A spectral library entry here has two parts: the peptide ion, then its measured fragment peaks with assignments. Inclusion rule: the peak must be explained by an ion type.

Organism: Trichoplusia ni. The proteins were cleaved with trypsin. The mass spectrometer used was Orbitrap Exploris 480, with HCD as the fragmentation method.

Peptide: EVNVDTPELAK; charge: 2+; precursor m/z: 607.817
129.102|27 (y(1)-H2O)
130.086|18 (y(1)-NH3)
147.113|22 (y(1))
186.124|37 (int VN-CO)
201.123|88 (a(2))
211.108|37 (b(2)-H2O)
214.118|15 (int VN)
218.150|19 (y(2))
227.102|22 (int PE)
229.118|27 (b(2))
325.150|54 (b(3)-H2O)
331.235|23 (y(3))
340.187|17 (int PEL)
343.161|20 (b(3))
411.223|13 (int PELA)
557.330|66 (y(5))
658.379|43 (y(6))
755.390|19 (y(7)-H2O)
773.405|100 (y(7))
872.475|20 (y(8))
986.518|42 (y(9))
Certainty: secure, 99%

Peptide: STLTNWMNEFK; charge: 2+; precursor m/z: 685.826
120.081|33 (imm(F))
129.102|36 (y(1)-H2O)
130.086|23 (y(1)-NH3)
147.113|34 (y(1))
159.092|22 (imm(W))
161.092|50 (a(2))
171.076|38 (b(2)-H2O)
187.144|36 (int TL-CO)
189.087|55 (b(2))
197.128|17 (int TL-H2O)
215.139|26 (int TL)
216.098|23 (int TN)
244.093|12 (int NE)
273.134|11 (int NW-CO)
284.160|59 (b(3)-H2O)
294.181|48 (y(2))
301.130|9 (int NW)
375.133|12 (int MNE)
385.209|13 (b(4)-H2O)
391.162|8 (int NEF)
402.176|14 (int TNW)
403.217|9 (b(4))
405.213|15 (y(3)-H2O)
423.223|10 (y(3))
432.169|12 (int NWM)
520.240|12 (y(4)-NH3)
537.266|48 (y(4))
668.305|70 (y(5))
854.386|72 (y(6))
951.402|13 (y(7)-NH3)
968.429|74 (y(7))
1052.452|11 (y(8)-NH3)
1069.476|100 (y(8))
1182.560|25 (y(9))
Certainty: secure, 99%